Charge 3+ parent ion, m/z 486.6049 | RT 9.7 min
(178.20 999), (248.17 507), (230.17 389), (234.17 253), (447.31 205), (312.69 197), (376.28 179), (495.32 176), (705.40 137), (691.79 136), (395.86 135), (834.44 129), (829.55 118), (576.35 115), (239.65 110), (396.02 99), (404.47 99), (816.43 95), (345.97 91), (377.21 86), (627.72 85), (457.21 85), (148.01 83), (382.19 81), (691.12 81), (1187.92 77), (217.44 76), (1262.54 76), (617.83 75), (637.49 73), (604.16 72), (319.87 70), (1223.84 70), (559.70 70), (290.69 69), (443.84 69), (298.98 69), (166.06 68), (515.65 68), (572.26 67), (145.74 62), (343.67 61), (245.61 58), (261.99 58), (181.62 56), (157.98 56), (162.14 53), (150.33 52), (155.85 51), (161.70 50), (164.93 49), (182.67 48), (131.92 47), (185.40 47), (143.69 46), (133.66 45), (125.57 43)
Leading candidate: [TMT6plex]-KHEEEEAK[TMT6plex], likely; K[TMT6plex]HEEEEAK[TMT6plex], long shot
The fragments leave the site open.
Protein: Proteasome subunit alpha type-4 (Psma4, Q9R1P0) | Protein's organism: Mus musculus
Peak identities for the first candidate:
376.28 → y1
447.31 → y2
576.35 → y3
705.40 → y4
834.44 → y5
495.32 → b2
248.17 → b2^2+
312.69 → b3^2+
377.21 → b4^2+
816.43 → y5-H2O
239.65 → b2-NH3^2+
230.17 → whole tag

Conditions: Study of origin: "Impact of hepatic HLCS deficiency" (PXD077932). Sample from Mus musculus. Conditions of this sample: run type: fraction series; material: liver; genotype: Hlcs floxed; time: 24 h fasted; tmt mix: eGFP-injected control and iCre-injected Hlcs liver knockout; fraction: 2. Proteolysis was carried out with trypsin. Fragmentation by HCD; spectra measured on Orbitrap Fusion Lumos.